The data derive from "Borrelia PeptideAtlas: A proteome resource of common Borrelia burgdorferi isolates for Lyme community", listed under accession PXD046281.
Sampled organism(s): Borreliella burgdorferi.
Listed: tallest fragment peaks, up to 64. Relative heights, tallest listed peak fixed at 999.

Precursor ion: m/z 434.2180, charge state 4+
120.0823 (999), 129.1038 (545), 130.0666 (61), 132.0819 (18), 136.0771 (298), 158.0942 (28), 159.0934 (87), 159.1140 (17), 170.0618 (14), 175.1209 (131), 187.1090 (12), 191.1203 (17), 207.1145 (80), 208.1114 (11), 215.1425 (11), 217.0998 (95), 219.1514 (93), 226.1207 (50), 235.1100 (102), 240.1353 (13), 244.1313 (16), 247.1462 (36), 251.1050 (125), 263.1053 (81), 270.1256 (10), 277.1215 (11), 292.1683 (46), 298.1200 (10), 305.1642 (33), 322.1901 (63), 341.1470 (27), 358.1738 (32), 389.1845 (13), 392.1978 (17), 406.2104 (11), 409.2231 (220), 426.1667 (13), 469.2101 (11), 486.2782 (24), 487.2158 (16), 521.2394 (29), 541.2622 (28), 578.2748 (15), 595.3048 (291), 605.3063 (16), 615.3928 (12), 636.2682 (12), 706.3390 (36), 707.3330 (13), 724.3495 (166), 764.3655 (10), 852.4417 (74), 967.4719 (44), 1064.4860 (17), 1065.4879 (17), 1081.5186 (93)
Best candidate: VFDYKNN[Deamidated]KEWSFR (confidence 80%) or VFDYKN[Deamidated]NKEWSFR (confidence 20%)
The doubt is over which residue is modified.
Measured neutral mass: 1732.843 Da
Matched peaks, assuming the first:
120.0823 999 imm(F)
129.1038 545 n/a
130.0666 61 n/a
132.0819 18 n/a
136.0771 298 imm(Y)
158.0942 28 y_1-NH3
159.0934 87 imm(W)
159.1140 17 n/a
170.0618 14 n/a
175.1209 131 y_1
187.1090 12 n/a
191.1203 17 n/a
207.1145 80 SF-CO internal
208.1114 11 n/a
215.1425 11 n/a
217.0998 95 SF-H2O internal
219.1514 93 a_2
226.1207 50 n/a
235.1100 102 SF internal
240.1353 13 n/a
244.1313 16 N[Deamidated]K internal
247.1462 36 b_2
251.1050 125 n/a
263.1053 81 FD internal
270.1256 10 n/a
277.1215 11 n/a
292.1683 46 YK internal
298.1200 10 n/a
305.1642 33 y_2-NH3
322.1901 63 y_2
341.1470 27 n/a
358.1738 32 KNN[Deamidated] internal
389.1845 13 n/a
392.1978 17 y_3-NH3
406.2104 11 YKN internal
409.2231 220 y_3
426.1667 13 FDY internal
469.2101 11 n/a
486.2782 24 KNN[Deamidated]K internal
487.2158 16 NN[Deamidated]KE internal
521.2394 29 DYKN internal
541.2622 28 y_8^2
578.2748 15 y_4-NH3
595.3048 291 y_4
605.3063 16 y_9^2
615.3928 12 n/a
636.2682 12 n/a
706.3390 36 y_5-H2O
707.3330 13 y_5-H2O 13C
724.3495 166 y_5
764.3655 10 n/a
852.4417 74 y_6
967.4719 44 y_7
1064.4860 17 y_8-NH3
1065.4879 17 y_8-NH3 13C
1081.5186 93 y_8